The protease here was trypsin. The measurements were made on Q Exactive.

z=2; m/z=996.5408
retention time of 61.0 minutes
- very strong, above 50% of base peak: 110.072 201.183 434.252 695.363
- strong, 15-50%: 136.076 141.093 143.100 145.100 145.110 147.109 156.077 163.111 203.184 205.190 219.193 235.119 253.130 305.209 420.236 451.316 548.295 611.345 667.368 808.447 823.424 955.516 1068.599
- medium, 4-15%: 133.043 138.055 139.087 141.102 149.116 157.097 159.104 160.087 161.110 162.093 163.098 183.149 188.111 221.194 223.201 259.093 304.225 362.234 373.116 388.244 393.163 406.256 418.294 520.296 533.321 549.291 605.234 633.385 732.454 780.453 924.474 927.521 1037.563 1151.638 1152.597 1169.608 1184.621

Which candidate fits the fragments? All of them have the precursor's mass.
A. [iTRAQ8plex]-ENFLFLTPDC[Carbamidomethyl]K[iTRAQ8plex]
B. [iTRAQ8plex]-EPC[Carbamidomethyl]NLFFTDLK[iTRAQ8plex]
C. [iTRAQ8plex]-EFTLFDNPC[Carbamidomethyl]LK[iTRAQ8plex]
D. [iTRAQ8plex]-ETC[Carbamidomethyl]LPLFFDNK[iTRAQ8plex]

Choice A ([iTRAQ8plex]-ENFLFLTPDC[Carbamidomethyl]K[iTRAQ8plex]).

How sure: secure
Fragment ions:
133.043 → Imm-C(cam)
305.209 → cleaved tag
373.116 → int PDC[Carbamidomethyl]
406.256 → a1
434.252 → b1
451.316 → y1
520.296 → a2
548.295 → b2
611.345 → y2
667.368 → a3
695.363 → b3
780.453 → a4
808.447 → b4
823.424 → y4
924.474 → y5
927.521 → a5
955.516 → b5
1037.563 → y6
1068.599 → b6
1151.638 → b7-H2O
1184.621 → y7